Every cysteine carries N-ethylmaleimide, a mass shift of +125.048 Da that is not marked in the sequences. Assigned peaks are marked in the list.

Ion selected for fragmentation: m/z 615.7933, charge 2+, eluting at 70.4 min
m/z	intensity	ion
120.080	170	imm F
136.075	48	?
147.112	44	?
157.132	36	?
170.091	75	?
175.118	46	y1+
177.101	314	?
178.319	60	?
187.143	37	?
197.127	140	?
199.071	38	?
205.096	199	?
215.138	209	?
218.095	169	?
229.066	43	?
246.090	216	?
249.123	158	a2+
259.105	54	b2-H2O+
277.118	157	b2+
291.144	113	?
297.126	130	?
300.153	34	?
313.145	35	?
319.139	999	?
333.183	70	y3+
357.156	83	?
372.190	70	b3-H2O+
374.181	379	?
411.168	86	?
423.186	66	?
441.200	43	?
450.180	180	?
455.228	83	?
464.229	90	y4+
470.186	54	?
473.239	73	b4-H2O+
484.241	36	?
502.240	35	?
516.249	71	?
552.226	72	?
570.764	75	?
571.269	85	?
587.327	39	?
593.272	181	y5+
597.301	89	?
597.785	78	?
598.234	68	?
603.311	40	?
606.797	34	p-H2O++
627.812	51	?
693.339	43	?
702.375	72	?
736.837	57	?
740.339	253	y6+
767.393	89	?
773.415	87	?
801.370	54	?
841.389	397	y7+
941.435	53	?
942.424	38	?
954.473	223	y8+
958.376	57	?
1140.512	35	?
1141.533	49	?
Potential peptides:
#1 EFLTFEMTGR	firm
Molecular formula: C55H83N13O17S | Theoretical neutral mass: 1229.5751 Da | Precursor error: -2.4 ppm | Matched intensity: 27% | Bonds covered: 7 of 9 | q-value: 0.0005 | Protein match: Ribonuclease P/MRP protein subunit (FGENESH: predicted gene_15.145, A0A0K3CPU3) | Protein positions: 320-329 | Precursor neutral mass: 1229.572 Da

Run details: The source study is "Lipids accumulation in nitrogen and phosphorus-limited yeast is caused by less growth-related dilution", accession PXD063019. Organisms in this study: Yarrowia lipolytica and Rhodotorula toruloides. Proteolytic enzyme: trypsin. Fragment ions were generated by HCD.